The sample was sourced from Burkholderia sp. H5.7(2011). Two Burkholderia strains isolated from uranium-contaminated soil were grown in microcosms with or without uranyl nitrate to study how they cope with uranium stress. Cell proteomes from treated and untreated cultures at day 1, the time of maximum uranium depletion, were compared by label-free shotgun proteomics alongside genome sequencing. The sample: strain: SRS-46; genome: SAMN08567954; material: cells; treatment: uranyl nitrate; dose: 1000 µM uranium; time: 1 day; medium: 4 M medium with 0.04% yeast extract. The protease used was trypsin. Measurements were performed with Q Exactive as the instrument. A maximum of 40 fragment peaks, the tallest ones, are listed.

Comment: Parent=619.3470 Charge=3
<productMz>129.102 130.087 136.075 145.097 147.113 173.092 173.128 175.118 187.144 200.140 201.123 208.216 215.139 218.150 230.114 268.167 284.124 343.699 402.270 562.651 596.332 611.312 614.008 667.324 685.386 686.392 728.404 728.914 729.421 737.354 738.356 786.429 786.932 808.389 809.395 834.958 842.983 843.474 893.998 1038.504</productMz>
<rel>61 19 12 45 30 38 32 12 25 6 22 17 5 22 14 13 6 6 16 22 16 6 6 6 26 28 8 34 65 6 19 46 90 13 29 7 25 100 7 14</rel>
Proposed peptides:
- ATLDGLRKQSTPADIAAK (90%)
Elemental formula: C79H138N24O27
Theoretical neutral mass: 1855.0163 Da
Explained intensity: 37%
Bonds covered: 8 of 17
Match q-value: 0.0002
Explained peaks: 129.102: y1-H2O, 130.087: y1-NH3, 145.097: y3++, 147.113: y1, 173.092: b2, 200.140: y2-H2O, 201.123: y2-NH3, 218.150: y2, 268.167: b3-H2O, 284.124: internal PAD, 402.270: y4, 685.386: y7, 728.404: y14++, 786.429: y8